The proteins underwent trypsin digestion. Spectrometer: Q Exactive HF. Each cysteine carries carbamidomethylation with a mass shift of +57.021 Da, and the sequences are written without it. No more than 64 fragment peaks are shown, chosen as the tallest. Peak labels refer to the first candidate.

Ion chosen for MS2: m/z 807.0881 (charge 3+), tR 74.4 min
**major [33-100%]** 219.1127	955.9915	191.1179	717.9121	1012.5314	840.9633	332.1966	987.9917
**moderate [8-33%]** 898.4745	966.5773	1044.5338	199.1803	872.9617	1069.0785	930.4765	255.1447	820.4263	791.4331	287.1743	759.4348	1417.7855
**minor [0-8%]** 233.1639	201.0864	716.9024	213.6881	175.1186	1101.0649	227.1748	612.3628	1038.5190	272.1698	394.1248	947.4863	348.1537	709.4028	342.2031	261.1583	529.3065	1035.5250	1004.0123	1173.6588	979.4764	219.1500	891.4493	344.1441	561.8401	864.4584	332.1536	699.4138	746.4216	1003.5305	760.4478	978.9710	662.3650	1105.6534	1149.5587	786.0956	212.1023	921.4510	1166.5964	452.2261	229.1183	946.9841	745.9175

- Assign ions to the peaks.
  y1	175.1186
y2	272.1698
y5	529.3065
y7	699.4138
y10	966.5773
y11^2	561.8401
y12^2	612.3628
y14^2	717.9121
y15^2	791.4331
y16^2	872.9617
y17^2	930.4765
y18^2	987.9917
y19^2	1044.5338
y20^2	1101.0649
b2	219.1127
b3	332.1966
y2-17	255.1447
y11-17	1105.6534
y14-17	1417.7855
y14-17^2	709.4028
y15-64^2	759.4348
y16-64^2	840.9633
y16-17^2	864.4584
y17-64^2	898.4745
y18-64^2	955.9915
y18-18^2	978.9710
y18-17^2	979.4764
y19-64^2	1012.5314
y19-18^2	1035.5250
y20-64^2	1069.0785
a2	191.1179
int LI-28	199.1803
int PN	212.1023
int LI	227.1748
int ID	229.1183
int FL-28	233.1639
int FL	261.1583
int LID	342.2031
int IDD	344.1441
int DDY	394.1248

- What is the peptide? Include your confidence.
  AFLIDDYM[Oxidation]PNTRPGLGIGSLPR
Confidence: very high, 99%
Alternatives: nothing close

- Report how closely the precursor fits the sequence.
  Since the calculated m/z is 807.0861, the error works out to +2.4 ppm.

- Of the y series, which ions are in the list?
  y1, y2, y5, y7, y10, y11, y12, y14, y15, y16, y17, y18, y19 and y20.

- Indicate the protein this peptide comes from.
  Uncharacterized protein (DPMN_012308, A0A9D4N5A3), residues 253 to 274.

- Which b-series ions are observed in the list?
  b2 and b3.